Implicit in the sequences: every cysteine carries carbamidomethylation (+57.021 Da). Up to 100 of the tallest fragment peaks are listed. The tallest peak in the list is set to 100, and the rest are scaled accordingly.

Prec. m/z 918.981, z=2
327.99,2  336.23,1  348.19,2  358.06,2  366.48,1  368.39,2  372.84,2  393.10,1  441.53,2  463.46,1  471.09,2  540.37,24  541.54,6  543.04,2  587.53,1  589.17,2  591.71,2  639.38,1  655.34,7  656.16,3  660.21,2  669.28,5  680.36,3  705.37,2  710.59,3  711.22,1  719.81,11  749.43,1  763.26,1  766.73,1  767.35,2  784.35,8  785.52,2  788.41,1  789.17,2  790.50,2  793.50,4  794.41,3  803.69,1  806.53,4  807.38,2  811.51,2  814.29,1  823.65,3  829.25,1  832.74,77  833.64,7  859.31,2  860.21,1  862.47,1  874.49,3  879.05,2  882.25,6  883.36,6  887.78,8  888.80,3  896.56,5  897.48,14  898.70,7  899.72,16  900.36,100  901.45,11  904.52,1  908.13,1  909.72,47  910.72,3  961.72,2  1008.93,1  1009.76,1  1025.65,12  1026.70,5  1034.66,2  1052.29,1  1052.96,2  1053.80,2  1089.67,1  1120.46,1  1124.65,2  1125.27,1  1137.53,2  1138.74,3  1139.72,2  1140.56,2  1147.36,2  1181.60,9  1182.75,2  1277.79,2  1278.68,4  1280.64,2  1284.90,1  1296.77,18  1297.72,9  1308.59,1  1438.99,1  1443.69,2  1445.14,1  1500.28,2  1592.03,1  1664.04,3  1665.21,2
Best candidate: ATPEEK(ac)LKLEDFFAR with an M+1 precursor (prob. 99%)
PTMs: acetylation on K6; Formula: C84H130N20O26; Calculated mass: 1834.9465 Da; Observed mass: 1835.947 Da (M+1 peak); Order taken from the database: A1-T2, P3-E4, E5-K6, F13-R15
Labelled peaks: 540.37 (y4); 541.54 (y4 isotope); 655.34 (y5); 656.16 (y5 isotope); 680.36 (b6-H2O); 710.59 (y11-H2O^2); 719.81 (y11^2); 784.35 (y6); 785.52 (y6 isotope); 793.50 (b7-H2O); 832.74 (y13^2); 897.48 (y7); 909.72 (precursor-H2O^2); 1025.65 (y8); 1026.70 (y8 isotope); 1034.66 (b9-H2O); 1138.74 (y9); 1139.72 (y9 isotope); 1181.60 (b10); 1182.75 (b10 isotope); 1278.68 (b11-H2O); 1296.77 (b11); 1297.72 (b11 isotope); 1443.69 (b12); 1664.04 (y13); 1665.21 (y13 isotope)

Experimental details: The material is from Homo sapiens. Sample details: strain: HEK293T; material: Flag-immunopurified G6PD from cells; genotype: G6PD site-specific acetyl-lysine K95; extract: in-gel trypsin digest of G6PD band. Digestion was done with trypsin. Instrument = LTQ Orbitrap; fragmentation = CID. Fragment tolerance: 0.5 m/z.